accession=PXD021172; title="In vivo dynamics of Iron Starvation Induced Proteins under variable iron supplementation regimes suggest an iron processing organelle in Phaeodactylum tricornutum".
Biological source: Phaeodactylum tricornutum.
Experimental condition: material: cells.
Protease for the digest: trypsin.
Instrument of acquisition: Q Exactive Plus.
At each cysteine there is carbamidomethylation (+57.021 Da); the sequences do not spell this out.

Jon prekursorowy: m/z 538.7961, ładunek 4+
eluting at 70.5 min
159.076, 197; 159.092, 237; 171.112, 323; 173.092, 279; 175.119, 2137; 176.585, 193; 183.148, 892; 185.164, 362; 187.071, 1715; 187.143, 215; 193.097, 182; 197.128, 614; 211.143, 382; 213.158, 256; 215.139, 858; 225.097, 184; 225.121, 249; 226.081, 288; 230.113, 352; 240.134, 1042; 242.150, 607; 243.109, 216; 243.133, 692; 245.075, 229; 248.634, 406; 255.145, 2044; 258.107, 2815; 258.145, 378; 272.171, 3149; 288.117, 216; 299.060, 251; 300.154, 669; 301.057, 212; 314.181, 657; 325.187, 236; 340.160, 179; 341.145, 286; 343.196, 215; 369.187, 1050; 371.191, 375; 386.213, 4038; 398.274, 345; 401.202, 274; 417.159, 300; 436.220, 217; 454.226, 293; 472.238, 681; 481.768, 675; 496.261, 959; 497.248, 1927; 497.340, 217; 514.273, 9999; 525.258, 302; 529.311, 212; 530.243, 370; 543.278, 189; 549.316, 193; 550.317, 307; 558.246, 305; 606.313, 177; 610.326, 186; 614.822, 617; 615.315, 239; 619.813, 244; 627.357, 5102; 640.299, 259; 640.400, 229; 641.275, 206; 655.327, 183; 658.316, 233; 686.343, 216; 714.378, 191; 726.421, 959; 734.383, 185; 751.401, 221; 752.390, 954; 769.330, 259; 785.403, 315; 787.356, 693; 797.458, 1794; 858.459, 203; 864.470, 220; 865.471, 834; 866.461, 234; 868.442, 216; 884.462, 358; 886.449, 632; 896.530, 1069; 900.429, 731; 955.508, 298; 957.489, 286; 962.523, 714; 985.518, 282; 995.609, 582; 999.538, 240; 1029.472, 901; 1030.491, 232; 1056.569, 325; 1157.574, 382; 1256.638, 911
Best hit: AGELTADEIEKVVAVIQNPR (99%)
Modified residues: none
Formula: C93H158N26O32
Error: +0.8 ppm
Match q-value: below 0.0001
Protein match: 40S ribosomal protein S18 (PHATRDRAFT_30486, B7GB86)
Position in protein: 58-77
Species: Phaeodactylum tricornutum
Ion assignments:
m/z 175.119: y1
m/z 272.171: y2
m/z 386.213: y3
m/z 514.273: y4
m/z 627.357: y5
m/z 314.181: y5++
m/z 726.421: y6
m/z 797.458: y7
m/z 896.530: y8
m/z 995.609: y9
m/z 258.107: b3
m/z 371.191: b4
m/z 472.238: b5
m/z 543.278: b6
m/z 787.356: b8
m/z 900.429: b9
m/z 1029.472: b10
m/z 1157.574: b11
m/z 1256.638: b12
m/z 255.145: y2-NH3
m/z 369.187: y3-NH3
m/z 496.261: y4-H2O
m/z 497.248: y4-NH3
m/z 610.326: y5-NH3
m/z 454.226: b5-H2O
m/z 525.258: b6-H2O
m/z 640.299: b7-H2O
m/z 769.330: b8-H2O
m/z 619.813: b12-H2O++
m/z 230.113: a3
m/z 343.196: a4
m/z 159.076: internal GE-CO
m/z 171.112: internal VA
m/z 173.092: internal TA
m/z 185.164: internal VI-CO
m/z 187.071: internal GE
m/z 187.143: internal LT-CO
m/z 197.128: internal LT-H2O
m/z 213.158: internal VI
m/z 215.139: internal LT
m/z 225.121: internal EL-H2O
m/z 240.134: internal EK-H2O
m/z 242.150: internal IQ
m/z 243.109: internal QN
m/z 243.133: internal EL
m/z 245.075: internal DE
m/z 258.145: internal EK
m/z 288.117: internal TAD
m/z 300.154: internal GEL
m/z 340.160: internal QNP
m/z 398.274: internal KVVA
m/z 401.202: internal GELT
m/z 417.159: internal TADE